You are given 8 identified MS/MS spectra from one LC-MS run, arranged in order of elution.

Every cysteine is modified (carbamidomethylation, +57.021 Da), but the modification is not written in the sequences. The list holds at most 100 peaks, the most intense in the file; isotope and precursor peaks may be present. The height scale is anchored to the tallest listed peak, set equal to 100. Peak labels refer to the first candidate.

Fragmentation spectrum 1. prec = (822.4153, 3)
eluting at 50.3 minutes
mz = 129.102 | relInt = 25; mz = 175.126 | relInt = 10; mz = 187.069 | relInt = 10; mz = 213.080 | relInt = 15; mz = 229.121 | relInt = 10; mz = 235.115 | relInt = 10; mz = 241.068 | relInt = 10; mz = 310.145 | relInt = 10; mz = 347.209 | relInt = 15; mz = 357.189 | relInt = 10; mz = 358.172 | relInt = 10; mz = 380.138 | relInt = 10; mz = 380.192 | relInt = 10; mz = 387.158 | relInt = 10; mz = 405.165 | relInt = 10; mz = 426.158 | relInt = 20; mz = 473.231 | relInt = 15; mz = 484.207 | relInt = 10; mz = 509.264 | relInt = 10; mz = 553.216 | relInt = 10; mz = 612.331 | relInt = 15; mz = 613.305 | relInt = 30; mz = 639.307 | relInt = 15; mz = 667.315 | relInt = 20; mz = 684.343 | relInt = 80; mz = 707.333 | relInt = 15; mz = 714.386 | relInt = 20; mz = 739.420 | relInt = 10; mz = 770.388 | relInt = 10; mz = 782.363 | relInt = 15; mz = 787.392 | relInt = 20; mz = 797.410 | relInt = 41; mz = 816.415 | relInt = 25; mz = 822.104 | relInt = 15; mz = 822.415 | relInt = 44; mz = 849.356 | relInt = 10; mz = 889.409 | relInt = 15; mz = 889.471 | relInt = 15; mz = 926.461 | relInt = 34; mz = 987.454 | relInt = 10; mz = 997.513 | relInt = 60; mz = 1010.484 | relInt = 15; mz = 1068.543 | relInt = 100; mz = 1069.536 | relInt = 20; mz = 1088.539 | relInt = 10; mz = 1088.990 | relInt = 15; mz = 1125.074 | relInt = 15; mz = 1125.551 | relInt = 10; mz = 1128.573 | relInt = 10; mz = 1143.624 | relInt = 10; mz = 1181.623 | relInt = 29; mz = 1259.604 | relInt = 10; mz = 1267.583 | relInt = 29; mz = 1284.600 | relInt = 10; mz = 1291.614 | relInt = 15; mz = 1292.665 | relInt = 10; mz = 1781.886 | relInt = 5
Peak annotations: y3 +TAR 347.209 | y5 +EH 613.305 | y7 +LA 797.410 | y8 +E 926.461 | y9 +A 997.513 | y10 +A 1068.543 | y11 +L 1181.623 | b6 684.343 | b11 1284.600 | b14++ +LAA 770.388 | b16 +EL 1781.886 | y12-NH3 1292.665 | y20-NH3++ 1125.074 | b3-H2O 310.145 | b4-NH3 426.158 | b6-NH3 667.315 | b9-NH3 1010.484 | b11-NH3 1267.583 | p-H2O+++ 816.415 | p+++ 822.415 | int. KSQE 473.231
First choice: QAQDQLKSQEQLAAELAEHTAR
Probability: 0.90

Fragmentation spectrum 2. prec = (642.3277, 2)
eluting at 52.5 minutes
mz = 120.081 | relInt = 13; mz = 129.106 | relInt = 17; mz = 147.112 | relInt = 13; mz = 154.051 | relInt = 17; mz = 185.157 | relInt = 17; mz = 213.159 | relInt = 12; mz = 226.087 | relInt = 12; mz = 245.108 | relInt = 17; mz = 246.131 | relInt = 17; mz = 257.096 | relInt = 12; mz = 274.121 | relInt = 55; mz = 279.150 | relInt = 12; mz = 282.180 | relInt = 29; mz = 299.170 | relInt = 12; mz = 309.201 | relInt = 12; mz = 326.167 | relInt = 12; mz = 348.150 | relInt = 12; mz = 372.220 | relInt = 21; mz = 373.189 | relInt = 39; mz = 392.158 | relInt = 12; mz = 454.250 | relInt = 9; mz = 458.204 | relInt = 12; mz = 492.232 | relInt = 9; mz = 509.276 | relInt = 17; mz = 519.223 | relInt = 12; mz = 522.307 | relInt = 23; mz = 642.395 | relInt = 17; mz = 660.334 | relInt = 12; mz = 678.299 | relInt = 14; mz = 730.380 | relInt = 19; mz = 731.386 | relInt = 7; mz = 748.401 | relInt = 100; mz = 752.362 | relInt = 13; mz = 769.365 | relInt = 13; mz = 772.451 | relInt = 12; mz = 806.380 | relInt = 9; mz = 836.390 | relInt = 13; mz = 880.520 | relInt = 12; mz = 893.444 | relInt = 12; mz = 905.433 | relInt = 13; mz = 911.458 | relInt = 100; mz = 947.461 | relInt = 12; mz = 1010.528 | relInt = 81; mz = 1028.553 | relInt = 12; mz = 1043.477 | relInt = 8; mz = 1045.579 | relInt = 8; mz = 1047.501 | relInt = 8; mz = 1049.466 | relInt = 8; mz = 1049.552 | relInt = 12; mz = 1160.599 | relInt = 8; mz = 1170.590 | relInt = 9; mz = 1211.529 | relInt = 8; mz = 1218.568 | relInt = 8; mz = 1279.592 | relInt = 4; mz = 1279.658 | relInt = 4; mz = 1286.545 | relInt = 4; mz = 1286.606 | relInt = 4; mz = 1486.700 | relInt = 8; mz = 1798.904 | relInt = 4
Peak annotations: y4 522.307 | y6 +PE 748.401 | y7 +Y 911.458 | y8 +V 1010.528 | b2 +LC 274.121 | b3 +V 373.189 | y6-H2O 730.380 | y7-H2O 893.444 | y6-H2O isotope 731.386
First choice: LCVYPELAYR
Probability: 0.90

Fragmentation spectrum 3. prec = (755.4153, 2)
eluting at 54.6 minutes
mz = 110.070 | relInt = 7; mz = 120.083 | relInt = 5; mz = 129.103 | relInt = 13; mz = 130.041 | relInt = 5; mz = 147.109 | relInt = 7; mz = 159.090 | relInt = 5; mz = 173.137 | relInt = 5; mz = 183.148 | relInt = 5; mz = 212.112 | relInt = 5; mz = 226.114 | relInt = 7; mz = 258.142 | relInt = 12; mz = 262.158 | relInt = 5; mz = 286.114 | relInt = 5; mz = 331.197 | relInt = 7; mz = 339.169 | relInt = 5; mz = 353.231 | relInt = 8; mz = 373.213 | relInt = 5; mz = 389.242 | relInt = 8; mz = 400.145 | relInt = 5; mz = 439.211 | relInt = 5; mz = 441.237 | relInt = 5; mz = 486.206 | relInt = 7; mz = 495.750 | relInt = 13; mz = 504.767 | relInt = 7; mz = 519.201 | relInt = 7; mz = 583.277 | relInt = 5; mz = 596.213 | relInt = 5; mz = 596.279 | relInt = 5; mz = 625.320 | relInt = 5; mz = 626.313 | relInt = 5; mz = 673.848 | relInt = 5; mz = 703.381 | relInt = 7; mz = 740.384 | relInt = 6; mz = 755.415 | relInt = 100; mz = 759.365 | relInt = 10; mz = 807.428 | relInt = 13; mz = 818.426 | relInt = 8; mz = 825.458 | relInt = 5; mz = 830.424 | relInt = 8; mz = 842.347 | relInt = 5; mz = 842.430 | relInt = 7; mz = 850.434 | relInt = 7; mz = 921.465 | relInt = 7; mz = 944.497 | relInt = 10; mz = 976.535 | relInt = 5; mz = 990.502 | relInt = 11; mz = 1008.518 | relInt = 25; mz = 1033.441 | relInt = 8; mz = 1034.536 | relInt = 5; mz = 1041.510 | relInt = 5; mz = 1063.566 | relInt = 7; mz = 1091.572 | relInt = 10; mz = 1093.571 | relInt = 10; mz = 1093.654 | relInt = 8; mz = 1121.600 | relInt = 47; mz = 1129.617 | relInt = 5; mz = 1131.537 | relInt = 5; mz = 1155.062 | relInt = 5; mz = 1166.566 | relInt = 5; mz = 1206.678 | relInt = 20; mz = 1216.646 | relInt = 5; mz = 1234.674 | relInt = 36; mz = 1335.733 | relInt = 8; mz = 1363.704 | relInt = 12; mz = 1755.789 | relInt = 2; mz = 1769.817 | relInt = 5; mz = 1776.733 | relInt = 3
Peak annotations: y3 +IEK 389.242 | y7 818.426 | y10 +PLT 1129.617 | b7 807.428 | b8 +N 921.465 | b9 +S 1008.518 | b9++ 504.767 | b10 +L 1121.600 | b11 +I 1234.674 | b12 +E 1363.704 | y1-H2O 129.103 | y2-H2O 258.142 | b9-H2O 990.502 | b9-H2O++ 495.750 | b11-H2O 1216.646 | b12-NH3++ 673.848 | a3 353.231 | a12 1335.733 | p++ 755.415
First choice: (pyro)-QRIPLTDNSLIEK
Probability: 0.99

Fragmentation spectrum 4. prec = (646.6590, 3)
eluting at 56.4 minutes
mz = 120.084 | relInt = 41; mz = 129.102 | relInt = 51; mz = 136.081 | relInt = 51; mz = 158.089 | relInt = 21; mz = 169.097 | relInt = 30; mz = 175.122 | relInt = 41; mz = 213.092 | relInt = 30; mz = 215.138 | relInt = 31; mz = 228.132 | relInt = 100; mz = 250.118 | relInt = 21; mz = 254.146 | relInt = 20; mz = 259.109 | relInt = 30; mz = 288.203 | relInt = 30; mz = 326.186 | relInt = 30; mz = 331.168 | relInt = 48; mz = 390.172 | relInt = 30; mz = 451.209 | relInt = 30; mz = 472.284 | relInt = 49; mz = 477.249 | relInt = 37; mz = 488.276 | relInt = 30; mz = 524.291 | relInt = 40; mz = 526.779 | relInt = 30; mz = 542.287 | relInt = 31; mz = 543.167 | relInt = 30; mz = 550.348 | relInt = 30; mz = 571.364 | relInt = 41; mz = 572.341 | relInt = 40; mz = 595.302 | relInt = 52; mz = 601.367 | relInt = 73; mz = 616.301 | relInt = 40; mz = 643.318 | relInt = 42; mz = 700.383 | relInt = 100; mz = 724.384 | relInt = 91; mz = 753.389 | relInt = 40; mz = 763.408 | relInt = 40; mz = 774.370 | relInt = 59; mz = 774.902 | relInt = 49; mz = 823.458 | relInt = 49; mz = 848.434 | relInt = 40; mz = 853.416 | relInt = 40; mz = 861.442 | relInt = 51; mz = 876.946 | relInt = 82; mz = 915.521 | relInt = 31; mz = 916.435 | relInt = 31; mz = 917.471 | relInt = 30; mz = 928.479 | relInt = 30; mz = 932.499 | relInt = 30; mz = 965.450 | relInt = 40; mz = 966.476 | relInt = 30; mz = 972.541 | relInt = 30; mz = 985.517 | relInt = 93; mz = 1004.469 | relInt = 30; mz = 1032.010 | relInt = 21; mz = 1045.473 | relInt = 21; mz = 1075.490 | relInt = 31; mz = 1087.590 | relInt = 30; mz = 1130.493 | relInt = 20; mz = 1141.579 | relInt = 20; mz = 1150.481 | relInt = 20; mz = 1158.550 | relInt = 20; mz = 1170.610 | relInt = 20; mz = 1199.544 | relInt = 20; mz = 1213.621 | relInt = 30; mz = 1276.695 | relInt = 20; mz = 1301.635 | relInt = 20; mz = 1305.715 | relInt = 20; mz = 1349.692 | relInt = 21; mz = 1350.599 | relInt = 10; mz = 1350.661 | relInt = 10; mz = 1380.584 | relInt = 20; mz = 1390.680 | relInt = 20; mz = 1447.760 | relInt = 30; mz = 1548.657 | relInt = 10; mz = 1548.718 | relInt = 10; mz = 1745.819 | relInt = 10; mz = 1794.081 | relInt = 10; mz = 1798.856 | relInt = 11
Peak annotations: y12 1447.760 | y12++ 724.384 | y13++ +T 774.902 | y14++ +F 848.434 | y15++ +G 876.946 | b4 390.172 | y1-H2O 129.102 | b14-NH3 1548.657 | a2 158.089
First choice: NAGFTPEEREGFTELLK
Probability: 0.90

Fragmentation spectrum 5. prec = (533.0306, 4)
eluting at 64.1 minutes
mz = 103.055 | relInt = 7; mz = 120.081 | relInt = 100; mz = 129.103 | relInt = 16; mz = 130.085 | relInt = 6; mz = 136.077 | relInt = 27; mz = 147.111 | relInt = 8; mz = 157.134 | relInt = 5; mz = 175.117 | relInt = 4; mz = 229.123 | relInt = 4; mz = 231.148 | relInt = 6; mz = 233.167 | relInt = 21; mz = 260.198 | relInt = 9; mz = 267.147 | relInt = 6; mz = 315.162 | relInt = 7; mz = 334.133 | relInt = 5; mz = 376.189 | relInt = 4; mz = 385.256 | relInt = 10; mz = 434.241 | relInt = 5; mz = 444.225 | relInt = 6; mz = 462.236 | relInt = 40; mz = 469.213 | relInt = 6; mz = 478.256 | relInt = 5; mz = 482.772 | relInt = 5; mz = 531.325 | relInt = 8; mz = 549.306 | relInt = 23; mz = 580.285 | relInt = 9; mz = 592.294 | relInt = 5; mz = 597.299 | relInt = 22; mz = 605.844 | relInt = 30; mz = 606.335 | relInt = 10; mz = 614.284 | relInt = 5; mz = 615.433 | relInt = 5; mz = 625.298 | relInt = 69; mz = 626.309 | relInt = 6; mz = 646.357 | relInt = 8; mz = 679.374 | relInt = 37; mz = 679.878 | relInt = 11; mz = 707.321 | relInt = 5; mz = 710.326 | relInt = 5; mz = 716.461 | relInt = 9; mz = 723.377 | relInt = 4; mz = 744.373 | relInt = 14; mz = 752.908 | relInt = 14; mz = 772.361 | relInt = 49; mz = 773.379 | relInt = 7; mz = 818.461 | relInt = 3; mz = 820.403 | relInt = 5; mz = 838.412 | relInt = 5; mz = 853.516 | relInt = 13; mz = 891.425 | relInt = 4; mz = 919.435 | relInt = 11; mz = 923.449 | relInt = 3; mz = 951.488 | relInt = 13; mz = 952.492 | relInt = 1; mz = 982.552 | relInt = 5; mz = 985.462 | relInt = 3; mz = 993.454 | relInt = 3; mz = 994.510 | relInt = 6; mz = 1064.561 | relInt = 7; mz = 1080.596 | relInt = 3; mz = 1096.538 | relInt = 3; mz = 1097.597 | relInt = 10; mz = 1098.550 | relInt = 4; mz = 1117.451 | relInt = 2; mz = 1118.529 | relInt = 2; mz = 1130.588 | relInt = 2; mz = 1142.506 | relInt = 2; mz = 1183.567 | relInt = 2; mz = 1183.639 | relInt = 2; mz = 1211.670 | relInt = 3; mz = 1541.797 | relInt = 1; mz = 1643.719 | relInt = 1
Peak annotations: y1 +K 147.111 | y2 +L 260.198 | y6 716.461 | y7 +H 853.516 | y8 +E 982.552 | y9 +D 1097.597 | y9++ 549.306 | y10++ +I 605.844 | y11++ +F 679.374 | y12++ +F 752.908 | b3 +KGE 315.162 | b4 +F 462.236 | b5 +Y 625.298 | b6 +F 772.361 | b7 +F 919.435 | b11++ 707.321 | y1-H2O 129.103 | y1-NH3 130.085 | y8-H2O++ 482.772 | b4-H2O 444.225 | a4 434.241 | a5 597.299 | a6 744.373 | F immonium 120.081 | Y immonium 136.077 | y11++ isotope 679.878
First choice: KGEFYFFIDEHTKNILK
Probability: 0.99

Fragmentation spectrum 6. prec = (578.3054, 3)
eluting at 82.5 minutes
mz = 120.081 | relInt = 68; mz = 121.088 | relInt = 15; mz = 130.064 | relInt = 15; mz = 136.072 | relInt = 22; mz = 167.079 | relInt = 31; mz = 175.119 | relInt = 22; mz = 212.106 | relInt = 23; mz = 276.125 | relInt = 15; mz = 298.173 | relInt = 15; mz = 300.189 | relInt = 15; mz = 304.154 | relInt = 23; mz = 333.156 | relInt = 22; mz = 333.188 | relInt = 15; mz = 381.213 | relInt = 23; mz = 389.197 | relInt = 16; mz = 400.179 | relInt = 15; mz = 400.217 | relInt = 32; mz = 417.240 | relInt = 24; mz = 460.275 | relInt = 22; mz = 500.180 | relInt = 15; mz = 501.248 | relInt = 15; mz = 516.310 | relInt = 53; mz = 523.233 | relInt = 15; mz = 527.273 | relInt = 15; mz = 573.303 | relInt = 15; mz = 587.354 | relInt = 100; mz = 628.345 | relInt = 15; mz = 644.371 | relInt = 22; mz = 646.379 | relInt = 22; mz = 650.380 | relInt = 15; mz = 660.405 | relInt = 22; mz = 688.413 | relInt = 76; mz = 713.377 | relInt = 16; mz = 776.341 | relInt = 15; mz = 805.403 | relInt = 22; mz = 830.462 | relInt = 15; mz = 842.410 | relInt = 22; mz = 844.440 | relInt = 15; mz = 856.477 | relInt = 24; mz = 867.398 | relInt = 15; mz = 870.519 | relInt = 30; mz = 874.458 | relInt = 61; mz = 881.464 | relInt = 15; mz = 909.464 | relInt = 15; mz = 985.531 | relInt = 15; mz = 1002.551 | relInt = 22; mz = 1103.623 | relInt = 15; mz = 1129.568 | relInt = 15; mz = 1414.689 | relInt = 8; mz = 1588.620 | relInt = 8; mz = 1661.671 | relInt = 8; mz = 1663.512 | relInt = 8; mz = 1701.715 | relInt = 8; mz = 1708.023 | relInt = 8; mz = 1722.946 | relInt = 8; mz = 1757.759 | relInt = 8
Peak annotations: y1 +R 175.119 | y3 +LE 417.240 | y4 +V 516.310 | y5 +A 587.354 | y8 +QWT 1002.551 | b3 +FGQ 333.156 | y3-NH3 400.217 | y7-H2O 856.477 | b8-NH3 842.410 | F immonium 120.081
First choice: FGQPSLTQWTAVLER
Probability: 0.90

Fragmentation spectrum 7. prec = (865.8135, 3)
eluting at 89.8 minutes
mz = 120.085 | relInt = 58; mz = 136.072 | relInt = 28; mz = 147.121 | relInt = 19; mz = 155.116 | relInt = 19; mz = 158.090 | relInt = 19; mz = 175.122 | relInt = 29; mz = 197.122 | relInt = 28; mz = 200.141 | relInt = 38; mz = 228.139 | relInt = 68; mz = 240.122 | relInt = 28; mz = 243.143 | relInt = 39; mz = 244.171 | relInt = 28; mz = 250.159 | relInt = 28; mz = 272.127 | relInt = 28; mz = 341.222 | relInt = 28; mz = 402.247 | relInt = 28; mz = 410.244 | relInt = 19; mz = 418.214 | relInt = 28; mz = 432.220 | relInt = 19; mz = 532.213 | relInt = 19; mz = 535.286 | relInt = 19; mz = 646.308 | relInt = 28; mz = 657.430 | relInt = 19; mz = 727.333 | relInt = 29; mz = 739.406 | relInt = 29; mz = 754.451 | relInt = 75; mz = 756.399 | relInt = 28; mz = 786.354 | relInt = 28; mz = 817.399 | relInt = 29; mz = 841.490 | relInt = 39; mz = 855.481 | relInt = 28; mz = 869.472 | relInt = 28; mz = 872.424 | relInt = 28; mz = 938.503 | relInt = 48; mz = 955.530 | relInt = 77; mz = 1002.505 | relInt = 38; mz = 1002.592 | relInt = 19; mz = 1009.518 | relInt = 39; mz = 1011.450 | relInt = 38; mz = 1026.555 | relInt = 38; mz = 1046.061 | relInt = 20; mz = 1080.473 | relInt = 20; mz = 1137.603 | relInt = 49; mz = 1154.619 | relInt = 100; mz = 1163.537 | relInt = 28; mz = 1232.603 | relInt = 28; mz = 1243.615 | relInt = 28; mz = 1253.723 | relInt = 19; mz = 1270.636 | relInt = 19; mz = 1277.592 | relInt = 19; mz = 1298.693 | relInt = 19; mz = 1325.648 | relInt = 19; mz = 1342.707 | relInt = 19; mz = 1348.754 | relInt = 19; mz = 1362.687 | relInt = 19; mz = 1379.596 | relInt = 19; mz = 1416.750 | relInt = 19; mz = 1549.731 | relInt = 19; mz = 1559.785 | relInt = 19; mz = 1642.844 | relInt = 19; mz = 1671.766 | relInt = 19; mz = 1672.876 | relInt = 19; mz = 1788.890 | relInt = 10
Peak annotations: y1 +R 175.122 | y4 +GGL 402.247 | y8 754.451 | y9 +S 841.490 | y10 +N 955.530 | y11 +A 1026.555 | y12 +Q 1154.619 | b7 756.399 | b9 +VF 1002.505 | y1-NH3 158.090 | y10-NH3 938.503 | y12-NH3 1137.603 | y14-H2O 1348.754 | y15-NH3++ 739.406 | b16-NH3++ 869.472
First choice: LKDIDNGVFVQLVQANSPAALGGLR
Probability: 0.90

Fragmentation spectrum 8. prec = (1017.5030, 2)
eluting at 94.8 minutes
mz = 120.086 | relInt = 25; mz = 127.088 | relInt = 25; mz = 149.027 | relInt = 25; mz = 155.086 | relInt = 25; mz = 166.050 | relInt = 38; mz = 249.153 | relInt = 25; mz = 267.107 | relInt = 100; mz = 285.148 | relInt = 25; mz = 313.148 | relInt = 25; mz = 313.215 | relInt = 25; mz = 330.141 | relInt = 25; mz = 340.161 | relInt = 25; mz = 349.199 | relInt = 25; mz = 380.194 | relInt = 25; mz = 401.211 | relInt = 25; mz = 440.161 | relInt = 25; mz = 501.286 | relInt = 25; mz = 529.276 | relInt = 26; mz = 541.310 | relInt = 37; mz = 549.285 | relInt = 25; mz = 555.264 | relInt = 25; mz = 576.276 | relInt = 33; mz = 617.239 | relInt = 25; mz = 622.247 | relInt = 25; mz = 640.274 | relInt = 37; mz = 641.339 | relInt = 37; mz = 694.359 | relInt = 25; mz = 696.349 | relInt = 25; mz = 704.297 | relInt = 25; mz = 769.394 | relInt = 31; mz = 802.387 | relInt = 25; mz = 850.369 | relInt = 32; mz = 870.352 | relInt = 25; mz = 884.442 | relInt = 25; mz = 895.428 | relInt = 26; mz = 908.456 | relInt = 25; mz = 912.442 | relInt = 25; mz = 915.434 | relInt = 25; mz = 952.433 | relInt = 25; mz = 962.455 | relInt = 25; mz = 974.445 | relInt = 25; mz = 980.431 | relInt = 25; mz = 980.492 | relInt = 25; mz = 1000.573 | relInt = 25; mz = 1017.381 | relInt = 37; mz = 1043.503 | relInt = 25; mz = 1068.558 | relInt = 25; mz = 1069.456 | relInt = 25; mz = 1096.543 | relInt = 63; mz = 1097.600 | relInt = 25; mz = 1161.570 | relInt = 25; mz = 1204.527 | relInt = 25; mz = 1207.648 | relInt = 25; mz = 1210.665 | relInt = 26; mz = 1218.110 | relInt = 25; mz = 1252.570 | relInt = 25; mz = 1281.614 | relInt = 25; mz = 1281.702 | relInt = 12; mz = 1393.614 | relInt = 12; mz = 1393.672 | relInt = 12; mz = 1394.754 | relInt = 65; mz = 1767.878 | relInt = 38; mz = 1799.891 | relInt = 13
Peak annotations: y2 +TM(ox) 267.107 | y5 +MEL 640.274 | b5 541.310 | b7 +NN 769.394 | b12++ 641.339 | b13 +I 1394.754 | b16 +MEL 1767.878 | b16++ 884.442 | y5-H2O 622.247 | b9-NH3 980.492
First choice: ALKNNNNDIVNAIMELTM(ox)
Probability: 0.90

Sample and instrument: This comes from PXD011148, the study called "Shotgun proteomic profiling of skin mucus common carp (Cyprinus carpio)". Biological source: Cyprinus carpio. The study examines how common carp skin mucus proteins change after exposure to the ciliate parasite Ichthyophthirius multifiliis. Fish were exposed by cohabitation with naturally infected gourami, and their skin mucus was sampled at 1 and 9 days post-exposure, alongside non-exposed controls (3 fish per group). Protein digestion was performed with trypsin. The spectra were recorded on TripleTOF 5600.